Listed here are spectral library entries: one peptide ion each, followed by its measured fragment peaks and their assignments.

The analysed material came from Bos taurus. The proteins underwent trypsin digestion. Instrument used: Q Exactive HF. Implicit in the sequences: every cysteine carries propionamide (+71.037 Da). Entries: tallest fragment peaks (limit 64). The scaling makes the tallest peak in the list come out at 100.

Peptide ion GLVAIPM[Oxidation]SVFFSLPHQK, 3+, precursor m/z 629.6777
130.086 12 y1-NH3+
136.076 39
143.118 100 a2+
147.113 20 y1+
157.133 47
171.113 86 b2+
173.129 13
175.119 31
176.108 13
185.129 25
187.145 22
201.124 14
204.135 30
207.114 11
215.139 13
221.129 19
229.119 11
235.108 13
245.096 16
249.123 22
249.159 11
270.181 17 b3+
273.160 16
275.172 35 y2+
303.562 17
346.209 23
401.216 11
451.230 24
489.256 14
509.285 19 y4+
547.330 12
560.295 28
564.311 20
573.334 12
643.316 15
644.327 16
673.378 27
685.364 15 y12-CH4SO++
686.412 17
705.392 19
717.365 57 y12++
727.374 33
733.902 28
734.404 46
734.916 11
758.348 24
784.426 34
784.924 48
791.471 28
849.446 13
856.450 14
857.962 22
858.467 31
873.496 20
893.974 23
913.444 45
914.436 18
928.468 21
984.475 31
993.586 33
1003.530 20 y8+
1092.639 12
1189.648 19 y10+
1804.405 14
Match confidence: 99%

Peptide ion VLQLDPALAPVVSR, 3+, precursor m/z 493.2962
110.072 7
120.081 63
129.102 33
130.086 11
136.076 8
142.086 6
143.118 6
147.113 23
157.134 15
159.092 6
169.098 8
169.133 13
175.119 13 y1+
183.113 8
185.130 12
185.165 16 a2+
187.108 100
187.127 7
197.128 13
199.181 7
201.122 11
213.161 8 b2+
215.102 22
233.165 45
234.145 28
242.149 8
256.838 5
279.174 35 y5++
282.181 7 internal PAL
294.181 12
299.438 6
303.580 7
341.219 6 b3+
357.181 6
361.221 9 y3+
421.478 6
460.291 13 y4+
479.190 6
480.218 6
490.262 8
540.779 24
557.340 72 y5+
567.293 9
569.328 6 b5+
576.297 39
578.327 8
609.262 14
625.361 7
628.374 14 y6+
632.842 34
736.389 8
737.411 21 b7+
746.303 7
756.271 7
787.378 12
850.483 6
979.502 8
984.375 7
1080.558 7
1130.664 6
Match confidence: 99%

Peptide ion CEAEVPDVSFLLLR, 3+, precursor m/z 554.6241
120.081 63 F immonium
129.102 27
133.086 15
136.075 18
147.058 8 a1+
147.113 14
157.134 9
175.119 38 y1+
183.113 10
183.149 24
197.128 7
199.071 8
199.107 13
199.181 9
200.139 40
201.123 11
207.113 12
211.144 39
213.087 35
227.102 11
228.134 28
233.165 12
235.108 8
276.158 12
288.202 12 y2+
299.645 8
303.578 10
304.094 21 b2+
324.226 42
327.203 43
341.145 17
375.132 11 b3+
381.176 12
401.285 35 y3+
414.726 72
426.232 11
437.311 11
454.228 20
501.227 16
504.177 32 b4+
508.351 11
514.371 46 y4+
530.310 7 y9++
534.332 11
536.274 7
551.357 11
575.247 15 a5+
602.345 21
603.247 39 b5+
604.241 10
650.423 44
661.439 48 y5+
680.350 15
731.392 16
736.362 8
748.471 73 y6+
815.318 18 b7+
828.445 100
847.533 12 y7+
899.478 29
938.537 10
951.503 10
962.566 9 y8+
1012.571 10
Match confidence: 99%

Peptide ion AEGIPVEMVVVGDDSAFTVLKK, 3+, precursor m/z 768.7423
169.134 18 internal PV-CO
173.092 25 a2+
175.119 7
197.128 19 internal PV
201.087 58 b2+
258.108 100 b3+
275.207 6 y2+
325.187 9
326.170 38 internal PVE
343.197 58 a4+
360.156 11 internal VEM
371.192 13 b4+
388.291 8 y3+
429.220 5
457.210 44 internal PVEM
459.225 11 internal VEMV
487.358 5 y4+
528.281 11
556.279 43 internal PVEMV
558.295 5
584.309 6
584.806 8
588.409 5 y5+
640.348 4 y12++
646.020 4
655.347 37 internal PVEMVV
698.115 4
698.355 7
718.118 6
722.371 30
722.614 16
735.478 6 y6+
754.420 12
794.356 4
801.405 4
801.907 8
811.432 8
859.936 4
860.444 7
866.456 5
869.458 7 y16++
893.541 6 y8+
924.487 5
930.473 7
962.491 4
962.820 10
967.518 39 y18++
980.983 5
981.479 10
1008.580 9 y9+
1013.467 6
1013.967 9
1037.502 5
1041.501 8
1123.598 11 y10+
1150.571 4
1168.609 5
1180.619 61 y11+
1279.688 39 y12+
1378.758 34 y13+
1477.822 7 y14+
1608.855 6 y15+
1609.884 4
1737.878 4
Match confidence: 99%